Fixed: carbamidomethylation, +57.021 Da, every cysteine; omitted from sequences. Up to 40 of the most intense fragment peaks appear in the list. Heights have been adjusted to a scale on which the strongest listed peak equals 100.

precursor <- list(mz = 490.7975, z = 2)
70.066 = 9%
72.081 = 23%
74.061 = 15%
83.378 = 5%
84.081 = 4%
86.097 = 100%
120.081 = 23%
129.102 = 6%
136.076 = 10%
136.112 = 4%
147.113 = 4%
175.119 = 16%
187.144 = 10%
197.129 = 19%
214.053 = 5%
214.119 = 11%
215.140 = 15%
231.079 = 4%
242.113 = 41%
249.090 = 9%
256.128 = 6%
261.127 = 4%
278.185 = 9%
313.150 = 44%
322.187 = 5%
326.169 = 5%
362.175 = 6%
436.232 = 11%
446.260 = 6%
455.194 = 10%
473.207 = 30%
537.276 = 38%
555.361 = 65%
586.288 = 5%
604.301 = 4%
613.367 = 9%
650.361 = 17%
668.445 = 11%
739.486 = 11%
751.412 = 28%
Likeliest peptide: [Formyl]-NVALPGLIR
Match confidence: strong, 85%
Other contenders: another sequence or form (very weak, 15%)
Error: -1.0 ppm | Share of listed intensity explained: 52% | Cleavages seen: 4 of 8 | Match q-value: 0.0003 | Protein's organism: Arabidopsis thaliana | Observed mass: 979.580 Da | Order not fixed by the main ion series: N1-V2, P5-I8
What each peak is: imm(L/I) at 86.097, y5 at 555.361, b3 at 313.150, b2 at 242.113, imm(V) at 72.081, y1 at 175.119, y7 at 739.486, y6 at 668.445, a2 at 214.119, y5^2 at 278.185, imm(P) at 70.066

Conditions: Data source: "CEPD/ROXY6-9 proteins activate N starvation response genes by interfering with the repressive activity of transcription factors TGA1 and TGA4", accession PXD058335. organism=Arabidopsis thaliana. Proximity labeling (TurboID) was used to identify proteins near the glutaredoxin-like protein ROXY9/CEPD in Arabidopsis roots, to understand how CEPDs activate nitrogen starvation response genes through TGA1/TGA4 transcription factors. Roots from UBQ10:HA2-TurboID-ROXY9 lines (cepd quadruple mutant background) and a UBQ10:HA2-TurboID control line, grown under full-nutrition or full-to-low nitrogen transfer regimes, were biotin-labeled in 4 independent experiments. Experimental condition: strain: Col-0; material: root; treatment: biotin 150 µM, 1 h; extract: streptavidin pull-down of biotinylated proteins. Enzyme used for proteolysis: trypsin. Measured on Q Exactive HF. These are deconvoluted peaks, so an ion of higher charge, the precursor included, can appear at its 1+ m/z.